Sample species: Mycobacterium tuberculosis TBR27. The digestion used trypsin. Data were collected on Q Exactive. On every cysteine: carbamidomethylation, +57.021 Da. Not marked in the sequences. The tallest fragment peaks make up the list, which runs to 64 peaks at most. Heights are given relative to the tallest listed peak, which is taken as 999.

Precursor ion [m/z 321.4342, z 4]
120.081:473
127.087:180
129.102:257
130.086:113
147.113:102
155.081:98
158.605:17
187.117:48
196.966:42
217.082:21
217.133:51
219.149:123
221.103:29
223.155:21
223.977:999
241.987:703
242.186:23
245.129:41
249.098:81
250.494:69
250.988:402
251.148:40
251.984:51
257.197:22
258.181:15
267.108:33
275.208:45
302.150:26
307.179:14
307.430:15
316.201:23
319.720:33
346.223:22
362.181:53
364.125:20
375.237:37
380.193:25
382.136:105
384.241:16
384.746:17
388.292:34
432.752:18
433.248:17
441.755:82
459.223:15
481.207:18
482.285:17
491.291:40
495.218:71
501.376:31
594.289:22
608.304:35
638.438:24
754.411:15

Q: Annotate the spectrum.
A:
- imm. F, 120.081
- y1-H2O, 129.102
- a2, 127.087
- y1-NH3, 130.086
- int. DEH, 382.136
- y1, 147.113
- b2, 155.081
- y7++, 441.755
- int. DEHL, 495.218
- int. EHL-H2O, 362.181
- y2, 275.208
- y8++, 491.291
- y6-H2O++, 375.237
- y3, 388.292
- y5++, 319.720
- y4, 501.376
- b3, 302.150
- int. EHL, 380.193
- y5, 638.438
- y2-H2O, 257.197
- int. DEH-H2O, 364.125
- y7-H2O++, 432.752
- int. VDEH, 481.207
- y8-H2O++, 482.285
- y7-H2O++ 13C, 433.248
- y6++, 384.241
- int. PFVD, 459.223
- y10++++ 13C, 307.430
- y2-NH3, 258.181
- y10++++, 307.179

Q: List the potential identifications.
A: GPFVDEHLLKK (confident)